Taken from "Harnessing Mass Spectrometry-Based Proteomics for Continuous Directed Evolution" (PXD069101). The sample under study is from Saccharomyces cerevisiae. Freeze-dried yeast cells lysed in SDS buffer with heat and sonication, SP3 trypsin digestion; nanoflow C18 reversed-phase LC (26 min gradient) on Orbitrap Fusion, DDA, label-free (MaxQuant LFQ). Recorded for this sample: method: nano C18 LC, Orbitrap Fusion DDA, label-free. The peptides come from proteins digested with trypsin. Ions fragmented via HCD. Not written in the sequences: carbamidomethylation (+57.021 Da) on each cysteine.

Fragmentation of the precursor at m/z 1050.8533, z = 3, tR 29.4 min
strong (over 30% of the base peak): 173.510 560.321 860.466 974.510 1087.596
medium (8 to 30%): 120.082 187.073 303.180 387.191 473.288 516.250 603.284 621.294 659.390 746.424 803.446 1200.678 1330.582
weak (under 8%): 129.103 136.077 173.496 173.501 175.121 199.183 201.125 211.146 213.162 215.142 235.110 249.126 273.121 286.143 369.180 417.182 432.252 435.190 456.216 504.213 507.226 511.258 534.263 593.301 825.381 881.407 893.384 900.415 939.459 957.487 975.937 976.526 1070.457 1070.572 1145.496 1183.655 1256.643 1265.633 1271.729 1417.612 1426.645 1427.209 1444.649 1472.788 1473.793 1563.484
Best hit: GEVTFSPYSNSGAFSFSNAILNGGSVSGLQR
Estimated confidence: 0.99
Monoisotopic mass: 3149.5054 Da; Error: +10.4 ppm; Share of listed intensity explained: 67%; Bond coverage: 20 of 30; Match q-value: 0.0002; Precursor neutral mass: 3149.538 Da; Stretches of unproven order: G1-E2, P7-Y8, S9-F14, S15-F16, S17-N18, G28-L29
Explained peaks: {"y1 +R": 175.121, "y2 +Q": 303.180, "y4 +GL": 473.288, "y5 +S": 560.321, "y6 +V": 659.390, "y7 +S": 746.424, "y8 +G": 803.446, "y9 +G": 860.466, "y10 +N": 974.510, "y11 +L": 1087.596, "y12 +I": 1200.678, "y13 +A": 1271.729, "y15 +SN": 1472.788, "y25^2+": 1265.633, "b2 +GE": 187.073, "b3 +V": 286.143, "b4 +T": 387.191, "b5 +F": 534.263, "b6 +S": 621.294, "b8 +PY": 881.407, "b14": 1444.649, "y10-NH3": 957.487, "y11-NH3": 1070.572, "y12-NH3": 1183.655, "b4-H2O": 369.180, "b5-H2O": 516.250, "b6-H2O": 603.284, "b14-H2O": 1426.645, "a6": 593.301, "int(VT)": 201.125, "int(FS)": 235.110, "int(TF)": 249.126, "int(SNA)": 273.121, "int(SPYS)": 435.190, "imm F": 120.082, "imm Y": 136.077, "y15 13C": 1473.793}